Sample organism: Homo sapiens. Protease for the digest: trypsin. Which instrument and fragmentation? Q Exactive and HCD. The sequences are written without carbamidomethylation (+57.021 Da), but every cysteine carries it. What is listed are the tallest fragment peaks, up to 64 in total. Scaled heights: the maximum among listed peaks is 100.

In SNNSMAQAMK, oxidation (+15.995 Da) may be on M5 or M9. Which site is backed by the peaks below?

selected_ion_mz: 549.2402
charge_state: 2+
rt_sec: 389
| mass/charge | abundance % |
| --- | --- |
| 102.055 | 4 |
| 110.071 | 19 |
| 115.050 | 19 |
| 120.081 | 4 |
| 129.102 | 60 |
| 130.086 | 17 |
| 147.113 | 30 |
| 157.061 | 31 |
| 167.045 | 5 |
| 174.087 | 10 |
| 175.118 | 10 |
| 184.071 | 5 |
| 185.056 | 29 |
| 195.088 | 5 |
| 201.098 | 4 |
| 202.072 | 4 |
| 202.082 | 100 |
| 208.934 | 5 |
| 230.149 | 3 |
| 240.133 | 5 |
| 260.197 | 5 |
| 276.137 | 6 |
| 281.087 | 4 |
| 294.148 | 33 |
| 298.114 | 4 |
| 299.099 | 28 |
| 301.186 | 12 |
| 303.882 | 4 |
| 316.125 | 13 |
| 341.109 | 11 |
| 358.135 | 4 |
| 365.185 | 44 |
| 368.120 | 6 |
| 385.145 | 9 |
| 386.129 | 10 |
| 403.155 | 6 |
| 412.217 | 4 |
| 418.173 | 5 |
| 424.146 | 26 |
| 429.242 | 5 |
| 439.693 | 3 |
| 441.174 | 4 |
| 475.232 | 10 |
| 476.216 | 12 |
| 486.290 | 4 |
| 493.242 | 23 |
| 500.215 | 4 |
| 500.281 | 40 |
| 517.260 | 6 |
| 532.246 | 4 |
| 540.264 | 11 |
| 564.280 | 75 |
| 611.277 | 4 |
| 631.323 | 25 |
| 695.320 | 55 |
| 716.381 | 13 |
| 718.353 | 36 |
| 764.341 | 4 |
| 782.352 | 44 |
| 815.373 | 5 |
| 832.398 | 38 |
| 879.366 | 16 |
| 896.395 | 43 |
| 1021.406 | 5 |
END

M9 carries the modification: SNNSMAQAM[Oxidation]K. Judged by y2 at 294.148, y3 at 365.185 and y5 at 564.280, the fit is to M9 and not to M5.

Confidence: 0.99
Interpreted peaks: y1-H2O at 129.102; y1-NH3 at 130.086; y1 at 147.113; a2 at 174.087; b2-H2O at 184.071; b2-NH3 at 185.056; b2 at 202.082; y2-CH4SO at 230.149; y2-H2O at 276.137; y2 at 294.148; b3-H2O at 298.114; b3-NH3 at 299.099; y3-CH4SO at 301.186; b3 at 316.125; y3 at 365.185; b4-H2O at 385.145; b4-NH3 at 386.129; b4 at 403.155; int(SMAQ) at 418.173; y4-CH4SO at 429.242; y8-H2O²⁺ at 439.693; y4-H2O at 475.232; y4-NH3 at 476.216; y4 at 493.242; y5-CH4SO at 500.281; y5 at 564.280; y6-CH4SO at 631.323; y6 at 695.320; y7-CH4SO at 718.353; y7-H2O at 764.341; y7 at 782.352; y8-CH4SO at 832.398; y8-NH3 at 879.366; y8 at 896.395